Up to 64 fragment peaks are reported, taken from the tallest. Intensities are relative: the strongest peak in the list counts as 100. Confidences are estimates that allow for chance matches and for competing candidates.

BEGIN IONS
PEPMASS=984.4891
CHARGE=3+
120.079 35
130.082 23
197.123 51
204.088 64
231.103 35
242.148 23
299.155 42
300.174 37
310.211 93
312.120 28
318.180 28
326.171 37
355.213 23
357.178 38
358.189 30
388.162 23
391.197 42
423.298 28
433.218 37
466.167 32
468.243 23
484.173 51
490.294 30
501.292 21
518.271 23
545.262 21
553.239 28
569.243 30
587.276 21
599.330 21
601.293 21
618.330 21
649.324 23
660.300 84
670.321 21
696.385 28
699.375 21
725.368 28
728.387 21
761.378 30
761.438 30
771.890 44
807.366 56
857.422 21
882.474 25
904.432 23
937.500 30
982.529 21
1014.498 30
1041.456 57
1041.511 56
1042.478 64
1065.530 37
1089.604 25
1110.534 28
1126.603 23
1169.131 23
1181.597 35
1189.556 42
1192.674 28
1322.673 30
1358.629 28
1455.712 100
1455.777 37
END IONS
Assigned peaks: y(3)+ (391.197); y(6)+ (660.300); y(7)+ (807.366); y(13)+ (1455.712); y(17)++ (1014.498); b(3)-H2O+ (312.120); b(5)-H2O+ (484.173); DLP internal (326.171); AGDL internal (357.178); LPVL internal (423.298); Imm-F (120.079)
Interpretation: EEAGDLPVLLWWSPGLFPHFPGDSER
Reliability: fairly high, 90%
Alternatives: none found
Modified residues: none
Molecular formula: C139H195N33O39
Monoisotopic mass: 2950.4290 Da
Error: +5.6 ppm
Share of listed intensity explained: 24%
Protein's organism: Homo sapiens
Neutral mass: 2950.445 Da

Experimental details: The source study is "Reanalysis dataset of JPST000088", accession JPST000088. Origin (species): Homo sapiens. The enzyme used for digestion was trypsin. Source instrument: TripleTOF 5600.